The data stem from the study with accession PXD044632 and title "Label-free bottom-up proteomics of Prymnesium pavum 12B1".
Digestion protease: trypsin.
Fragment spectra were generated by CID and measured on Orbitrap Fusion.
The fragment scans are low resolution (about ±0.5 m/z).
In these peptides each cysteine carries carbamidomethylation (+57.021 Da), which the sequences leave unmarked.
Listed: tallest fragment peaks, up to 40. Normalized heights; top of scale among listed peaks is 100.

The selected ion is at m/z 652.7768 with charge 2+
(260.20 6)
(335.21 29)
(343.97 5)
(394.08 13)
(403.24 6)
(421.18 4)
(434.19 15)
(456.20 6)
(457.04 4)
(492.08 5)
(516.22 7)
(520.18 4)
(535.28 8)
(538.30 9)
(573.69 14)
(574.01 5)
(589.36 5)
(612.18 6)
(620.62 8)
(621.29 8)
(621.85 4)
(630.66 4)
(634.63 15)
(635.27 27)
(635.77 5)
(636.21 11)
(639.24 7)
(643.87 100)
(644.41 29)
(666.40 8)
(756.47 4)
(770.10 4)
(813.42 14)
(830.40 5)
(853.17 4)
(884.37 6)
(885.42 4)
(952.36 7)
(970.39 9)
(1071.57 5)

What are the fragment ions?
y3 (335.21) | y4 (434.19) | y5 (535.28) | y6 (666.40) | y7 (813.42) | y8 (884.37) | y9 2+ (516.22) | y10 2+ (573.69) | b4 (421.18) | b5 (492.08) | b6 (639.24) | b9 (970.39) | b10 (1071.57) | b4-H2O (403.24) | b6-H2O (621.29) | b9-H2O (952.36) | prec-H2O 2+ (643.87)

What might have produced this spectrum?
GTDM[+15.9949]AM[+15.9949]MTVTSK
Probability: 98%
Other contenders: none found

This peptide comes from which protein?
sulfate adenylyltransferase (AB1Y20_018687, A0AB34JS56), residues 130 to 141.